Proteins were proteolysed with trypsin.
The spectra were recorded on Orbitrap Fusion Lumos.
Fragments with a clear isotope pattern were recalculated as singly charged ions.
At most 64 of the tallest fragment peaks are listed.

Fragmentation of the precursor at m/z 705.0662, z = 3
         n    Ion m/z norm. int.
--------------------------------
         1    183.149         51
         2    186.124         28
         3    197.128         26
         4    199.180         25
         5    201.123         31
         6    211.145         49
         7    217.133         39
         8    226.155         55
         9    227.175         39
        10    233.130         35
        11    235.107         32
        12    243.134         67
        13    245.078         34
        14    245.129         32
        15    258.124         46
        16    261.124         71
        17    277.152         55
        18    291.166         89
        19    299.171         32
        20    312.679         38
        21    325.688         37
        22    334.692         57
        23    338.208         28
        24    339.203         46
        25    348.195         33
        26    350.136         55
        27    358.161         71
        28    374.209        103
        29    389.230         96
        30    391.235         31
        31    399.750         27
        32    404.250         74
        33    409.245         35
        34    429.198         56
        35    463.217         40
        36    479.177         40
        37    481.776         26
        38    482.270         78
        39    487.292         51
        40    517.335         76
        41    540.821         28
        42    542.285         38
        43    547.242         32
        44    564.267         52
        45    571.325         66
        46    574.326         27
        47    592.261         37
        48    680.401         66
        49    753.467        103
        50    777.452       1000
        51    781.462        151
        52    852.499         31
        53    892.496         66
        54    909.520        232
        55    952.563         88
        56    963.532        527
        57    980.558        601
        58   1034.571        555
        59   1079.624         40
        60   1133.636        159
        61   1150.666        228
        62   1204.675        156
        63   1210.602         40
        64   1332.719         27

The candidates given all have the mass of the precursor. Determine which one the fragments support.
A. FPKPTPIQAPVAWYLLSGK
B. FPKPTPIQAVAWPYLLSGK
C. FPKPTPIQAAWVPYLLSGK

B

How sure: near certain, 99%
Marked peaks: y7 = 777.452; b9 = 980.558; y9 = 1034.571; y8 = 963.532; b8 = 909.520; b11 = 1150.666; y10 = 1133.636; y11 = 1204.675; b7 = 781.462; a7 = 753.467; internal PYL = 374.209; y7^2 = 389.230; y3 = 291.166; a9 = 952.563; y8^2 = 482.270; y5 = 517.335; y4 = 404.250; internal PY = 261.124; b8-NH3 = 892.496; y6 = 680.401; b5 = 571.325; b6^2 = 334.692; internal PK = 226.155; internal PI-CO = 183.149; internal PYLL = 487.292; internal PI = 211.145; internal PIQ = 339.203; internal AW = 258.124; b10 = 1079.624; internal LL = 227.175; a2 = 217.133; b6-H2O^2 = 325.688; internal PTPI = 409.245; internal PY-CO = 233.130; internal QAV = 299.171; b2 = 245.129; internal LS = 201.123; b7^2 = 391.235; y2-H2O = 186.124; internal PYLLS = 574.326; b9-H2O^2 = 481.776; internal LL-CO = 199.180